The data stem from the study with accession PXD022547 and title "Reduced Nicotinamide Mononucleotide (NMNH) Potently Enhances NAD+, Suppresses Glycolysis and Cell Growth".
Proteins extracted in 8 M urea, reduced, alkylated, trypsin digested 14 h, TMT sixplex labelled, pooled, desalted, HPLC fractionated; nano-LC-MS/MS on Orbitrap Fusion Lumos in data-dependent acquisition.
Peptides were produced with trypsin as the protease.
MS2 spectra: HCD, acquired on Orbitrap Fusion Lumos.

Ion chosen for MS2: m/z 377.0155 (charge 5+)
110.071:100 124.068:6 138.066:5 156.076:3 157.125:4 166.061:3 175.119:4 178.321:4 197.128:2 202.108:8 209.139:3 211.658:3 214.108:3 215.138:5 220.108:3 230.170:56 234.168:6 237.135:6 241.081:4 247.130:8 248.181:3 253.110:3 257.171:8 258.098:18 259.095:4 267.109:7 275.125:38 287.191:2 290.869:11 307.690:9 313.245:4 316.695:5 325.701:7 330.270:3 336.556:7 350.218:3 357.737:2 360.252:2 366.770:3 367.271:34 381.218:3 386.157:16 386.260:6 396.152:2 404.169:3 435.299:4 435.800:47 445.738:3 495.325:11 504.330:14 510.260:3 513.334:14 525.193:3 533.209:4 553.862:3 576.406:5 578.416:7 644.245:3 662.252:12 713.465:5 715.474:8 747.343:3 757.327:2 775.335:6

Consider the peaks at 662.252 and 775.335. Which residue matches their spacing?
The step is 113.083; leucine or isoleucine (L/I) has residue mass 113.084 and matches it.

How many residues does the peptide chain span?
Length: 11 residues.

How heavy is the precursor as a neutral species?
Applying (m/z − 1.00728) × 5 yields 1880.041 Da.

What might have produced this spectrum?
HHEEEIVHHK[+229.1629]K[+229.1629] [99%]

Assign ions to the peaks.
{"110.071": "imm H", "138.066": "b2++", "209.139": "int VH-CO", "230.170": "whole tag", "237.135": "int VH", "247.130": "a2+", "267.109": "b4++", "275.125": "b2+", "290.869": "y3+++", "336.556": "y4+++", "350.218": "int IVH", "367.271": "y2++", "386.157": "b3-H2O+", "396.152": "int HEE", "404.169": "b3+", "435.800": "y3++", "495.325": "int HK[+229.1629]", "504.330": "y4++", "525.193": "int HEEE", "533.209": "b4+", "553.862": "y5++", "644.245": "b5-H2O+", "662.252": "b5+", "747.343": "a6+", "757.327": "b6-H2O+", "775.335": "b6+"}